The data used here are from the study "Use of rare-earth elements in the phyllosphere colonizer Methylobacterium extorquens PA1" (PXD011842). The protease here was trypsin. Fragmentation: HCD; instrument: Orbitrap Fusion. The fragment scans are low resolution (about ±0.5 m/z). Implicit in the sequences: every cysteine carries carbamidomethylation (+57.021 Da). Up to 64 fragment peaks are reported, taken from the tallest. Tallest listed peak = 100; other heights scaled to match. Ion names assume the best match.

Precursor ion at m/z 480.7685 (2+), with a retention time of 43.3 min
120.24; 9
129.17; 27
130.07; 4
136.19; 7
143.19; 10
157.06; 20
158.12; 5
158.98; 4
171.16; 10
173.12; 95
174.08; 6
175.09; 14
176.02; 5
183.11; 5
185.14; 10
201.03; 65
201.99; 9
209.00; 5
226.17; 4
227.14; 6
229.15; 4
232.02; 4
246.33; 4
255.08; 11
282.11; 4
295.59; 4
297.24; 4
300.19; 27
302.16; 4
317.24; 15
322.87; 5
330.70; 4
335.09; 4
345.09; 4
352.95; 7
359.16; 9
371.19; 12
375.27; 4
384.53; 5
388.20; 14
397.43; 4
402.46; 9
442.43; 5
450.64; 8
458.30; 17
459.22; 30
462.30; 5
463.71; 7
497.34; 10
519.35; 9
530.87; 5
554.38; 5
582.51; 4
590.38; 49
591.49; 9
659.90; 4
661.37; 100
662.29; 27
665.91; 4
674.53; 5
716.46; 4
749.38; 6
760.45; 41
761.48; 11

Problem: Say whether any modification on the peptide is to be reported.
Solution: The answer is no.

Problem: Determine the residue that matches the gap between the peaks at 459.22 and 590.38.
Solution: With a residue mass of 131.04, methionine (M) matches the gap of 131.16.

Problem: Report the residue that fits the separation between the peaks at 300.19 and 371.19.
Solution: Peak-to-peak difference 71.00; matches alanine (A), residue mass 71.04.

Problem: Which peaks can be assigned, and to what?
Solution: y1 +R at 175.09; y3 +AA at 317.24; y4 +A at 388.20; y5 +A at 459.22; y6 +M at 590.38; y7 +A at 661.37; y8 +V at 760.45; b2 +SL at 201.03; b3 +V at 300.19; b4 +A at 371.19; y1-H2O at 157.06; y2-NH3 at 229.15; b2-H2O at 183.11; b3-H2O at 282.11; a2 at 173.12; y6 iso1 at 591.49; y7 iso1 at 662.29; y8 iso1 at 761.48

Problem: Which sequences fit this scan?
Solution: SLVAMAAAAR (very high, 99%)

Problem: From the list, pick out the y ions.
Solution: y1, y3, y4, y5, y6, y7 and y8.

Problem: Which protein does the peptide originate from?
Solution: HugZ family protein (KEC54_07015, A0AAX3WKG9), residues 247 to 256 (shared; other genes: 1).

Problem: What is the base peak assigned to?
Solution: Assignment for m/z 661.37: y7, i.e. the last 7 residues (AMAAAAR), charge 1+.